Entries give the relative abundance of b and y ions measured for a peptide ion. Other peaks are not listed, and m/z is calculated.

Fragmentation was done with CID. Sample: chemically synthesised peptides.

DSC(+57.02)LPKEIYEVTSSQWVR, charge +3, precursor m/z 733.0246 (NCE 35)
274.187,122 y2
338.182,32 y5++
351.168,37 b6++
363.097,27 b3
415.689,26 b7++
432.222,71 y7++
460.267,311 y3
472.231,127 b8++
476.181,93 b4
546.278,115 y9++
553.763,138 b9++
573.234,131 b5
588.325,284 y4
618.284,499 b10++
627.809,210 y10++
667.818,1000 b11++
675.357,482 y5
701.329,420 b6
718.342,856 b12++
761.858,121 b13++
762.389,523 y6
805.374,154 b14++
830.371,56 b7
861.446,205 y14++
863.437,540 y7
869.404,283 b15++
943.455,92 b8
962.443,849 b16++
962.505,849 y8
998.004,63 y16++
1041.520,26 y17++
1091.548,9 y9
1106.519,69 b9
1235.561,188 b10
1254.611,23 y10
1334.630,95 b11
1609.741,7 b14

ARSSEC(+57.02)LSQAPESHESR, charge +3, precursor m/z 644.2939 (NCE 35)
196.100,1 y3++
201.608,4 b4++
228.146,12 b2
262.151,73 y2
264.630,5 y4++
266.130,6 b5++
308.146,27 y5++
315.178,15 b3
346.145,24 b6++
372.667,13 y6++
391.194,57 y3
402.687,59 b7++
421.194,359 y7++
446.203,89 b8++
456.712,167 y8++
510.232,90 b9++
528.253,93 y4
531.252,81 b5
545.751,261 b10++
564.257,75 y10++
594.277,35 b11++
615.284,163 y5
691.283,88 b6
700.815,29 y12++
702.315,18 b13++
744.327,73 y6
765.336,7 y13++
770.844,23 b14++
804.367,173 b7
808.852,9 y14++
835.365,140 b15++
841.380,1000 y7
852.368,29 y15++
878.881,21 b16++
891.399,75 b8
912.417,204 y8
930.419,6 y16++
1019.457,97 b9
1040.476,37 y9
1090.495,224 b10
1127.508,29 y10
1240.592,2 y11
1316.590,7 b12
1403.622,4 b13

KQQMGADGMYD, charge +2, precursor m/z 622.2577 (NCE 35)
257.161,22 b2
287.144,1 b5++
297.108,489 y2
385.219,64 b3
408.687,4 b8++
428.149,34 y3
474.207,50 b9++
485.170,65 y4
516.260,166 b4
555.739,775 b10++
573.281,49 b5
600.197,197 y5
644.318,264 b6
671.234,41 y6
728.256,174 y7
759.345,170 b7
816.367,64 b8
859.296,147 y8
947.407,1000 b9
987.355,78 y9
1110.471,45 b10
1115.413,18 y10

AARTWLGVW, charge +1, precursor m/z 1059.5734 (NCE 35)
299.183,28 b3
304.166,4 y2
361.187,6 y3
400.230,64 b4
474.271,29 y4
586.310,83 b5
660.350,35 y5
699.394,119 b6
756.415,321 b7
761.398,13 y6
855.484,1000 b8
917.499,165 y7
988.536,32 y8

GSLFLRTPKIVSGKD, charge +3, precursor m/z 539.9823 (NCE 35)
253.134,14 y5++
258.145,103 b3
262.140,63 y2
309.676,26 y6++
319.161,60 y3
388.227,27 b7++
405.213,113 b4
406.193,285 y4
422.250,105 y8++
436.753,36 b8++
472.774,84 y9++
500.801,153 b9++
505.262,457 y5
518.297,188 b5
550.825,210 y10++
557.343,388 b10++
606.877,738 b11++
607.367,738 y11++
618.346,375 y6
650.393,302 b12++
674.398,231 b6
678.904,1000 b13++
680.901,701 y12++
737.443,217 y13++
742.951,635 b14++
746.441,35 y7
775.446,352 b7
780.959,11 y14++
843.493,35 y8
872.499,18 b8
944.541,15 y9
1000.594,124 b9
1100.642,33 y10
1113.678,23 b10
1212.746,15 b11
1213.726,7 y11
1299.778,1 b12
1356.800,1 b13

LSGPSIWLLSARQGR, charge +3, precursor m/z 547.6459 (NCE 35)
175.119,5 y1
180.603,1 y3++
201.123,95 b2
232.140,28 y2
258.145,6 b3
294.172,6 y5++
337.688,29 y6++
355.198,7 b4
360.199,5 y3
394.230,18 y7++
442.230,7 b5
450.772,27 y8++
516.300,3 y4
543.812,3 y9++
555.314,5 b6
587.337,2 y5
600.354,45 y10++
641.369,3 b12++
643.870,41 y11++
674.369,5 y6
692.396,285 y12++
705.399,56 b13++
720.907,1000 y13++
733.909,6 b14++
741.393,2 b7
764.423,884 y14++
787.453,3 y7
854.477,2 b8
900.537,1 y8
967.561,2 b9
1054.593,1 b10
1086.617,1 y9
1199.701,1 y10
1281.731,1 b12

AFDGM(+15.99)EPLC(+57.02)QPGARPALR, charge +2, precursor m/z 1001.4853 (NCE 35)
288.203,1 y2
334.140,1 b3
359.240,4 y3
391.161,3 b4
456.293,69 y4
483.286,5 y9++
538.197,4 b5
563.301,9 y10++
612.394,19 y5
667.239,15 b6
668.369,341 y12++
683.431,24 y6
732.891,36 y13++
740.453,7 y7
773.842,12 b14++
806.408,10 y14++
834.919,1000 y15++
837.505,51 y8
857.887,28 b16++
877.376,20 b8
892.433,104 y16++
914.429,18 b17++
965.564,133 y9
1037.407,11 b9
1125.595,12 y10
1165.465,12 b10
1238.679,9 y11
1262.518,9 b11
1319.539,9 b12
1335.731,22 y12
1390.577,8 b13
1464.774,5 y13
1546.678,43 b14
1611.809,12 y14
1643.730,1 b15
1714.768,4 b16
1783.858,1 y16
1827.852,34 b17

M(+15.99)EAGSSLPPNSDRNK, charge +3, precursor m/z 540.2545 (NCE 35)
209.132,22 y3++
261.156,14 y2
277.085,143 b2
310.162,7 y5++
348.122,166 b3
367.183,8 y6++
405.144,32 b4
415.709,37 y7++
417.257,15 y3
464.236,658 y8++
492.176,104 b5
520.778,197 y9++
532.284,116 y4
564.294,155 y10++
579.208,19 b6
607.810,92 y11++
619.316,20 y5
636.321,876 y12++
671.839,1000 y13++
679.804,34 b13++
692.292,68 b7
733.359,14 y6
736.360,133 y14++
736.825,133 b14++
789.345,10 b8
830.411,62 y7
886.398,1 b9
927.464,43 y8
1000.440,1 b10
1040.548,2 y9
1087.472,1 b11
1127.580,1 y10
1202.499,5 b12

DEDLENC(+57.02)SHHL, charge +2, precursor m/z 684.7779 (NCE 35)
245.077,152 b2
269.161,126 y2
327.145,8 y5++
360.104,618 b3
384.166,18 y6++
406.220,113 y3
448.688,54 y7++
473.188,148 b4
493.252,192 y4
505.230,500 y8++
550.701,11 b9++
562.743,803 y9++
602.230,194 b5
619.231,501 b10++
627.264,478 y10++
653.282,388 y5
716.273,55 b6
767.325,1000 y6
876.304,109 b7
896.368,805 y7
963.336,32 b8
1009.452,279 y8
1100.395,104 b9
1124.479,223 y9
1237.454,30 b10

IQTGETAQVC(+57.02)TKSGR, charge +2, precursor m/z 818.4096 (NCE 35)
232.140,8 y2
242.150,31 b2
319.172,112 y3
343.198,29 b3
400.219,13 b4
447.267,76 y4
468.240,7 y8++
503.759,4 y9++
529.262,28 b5
548.315,122 y5
554.282,74 y10++
618.804,22 y11++
630.309,24 b6
647.314,165 y12++
659.327,2 b12++
697.838,1000 y13++
701.346,32 b7
708.346,459 y6
731.354,6 b14++
761.868,157 y14++
807.414,314 y7
829.405,19 b8
928.473,71 b9
935.473,272 y8
1006.510,290 y9
1088.504,29 b10
1107.557,288 y10
1189.552,18 b11
1236.600,59 y11
1293.622,147 y12
1317.647,41 b12
1394.669,315 y13
1404.679,42 b13
1461.700,18 b14
1522.728,5 y14

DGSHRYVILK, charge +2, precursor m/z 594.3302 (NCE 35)
260.088,85 b3
260.197,85 y2
277.128,4 b5++
318.210,4 y5++
358.659,28 b6++
373.281,43 y3
396.261,5 y6++
397.147,8 b4
408.193,137 b7++
464.735,290 b8++
464.790,290 y7++
472.349,17 y4
508.306,35 y8++
521.277,173 b9++
536.817,1000 y9++
553.248,38 b5
635.413,20 y5
716.311,24 b6
791.514,62 y6
815.379,85 b7
928.464,318 b8
928.573,318 y7
1015.605,3 y8
1041.548,209 b9

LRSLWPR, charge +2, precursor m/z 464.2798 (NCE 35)
175.119,185 y1
270.192,163 b2
272.172,258 y2
286.171,3 y4++
328.698,21 b5++
357.224,79 b3
377.224,29 b6++
407.738,172 y6++
458.251,199 y3
470.309,75 b4
571.335,212 y4
656.388,877 b5
658.367,1000 y5
753.441,152 b6
814.468,6 y6

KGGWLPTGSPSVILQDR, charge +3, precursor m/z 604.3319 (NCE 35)
175.119,12 y1
186.124,1 b2
215.116,1 b4++
243.145,6 b3
266.148,20 y4++
290.146,119 y2
320.184,4 b6++
322.690,80 y5++
372.224,43 y6++
399.219,6 b8++
418.204,587 y3
429.224,114 b4
442.735,233 b9++
464.267,1000 y8++
491.261,74 b10++
531.289,826 y4
534.777,101 b11++
536.293,31 y10++
542.309,323 b5
584.311,507 b12++
635.344,113 y12++
639.361,13 b6
640.854,649 b13++
644.373,729 y5
691.886,12 y13++
697.396,527 b14++
740.409,84 b7
743.441,98 y6
761.425,210 b15++
784.925,15 y14++
797.430,34 b8
813.436,8 y15++
818.938,60 b16++
830.473,78 y7
841.947,17 y16++
884.462,424 b9
927.526,139 y8
981.515,19 b10
1014.558,4 y9
1068.547,29 b11
1071.579,7 y10
1167.616,71 b12
1172.627,2 y11
1269.680,1 y12
1280.700,12 b13
1393.784,1 b14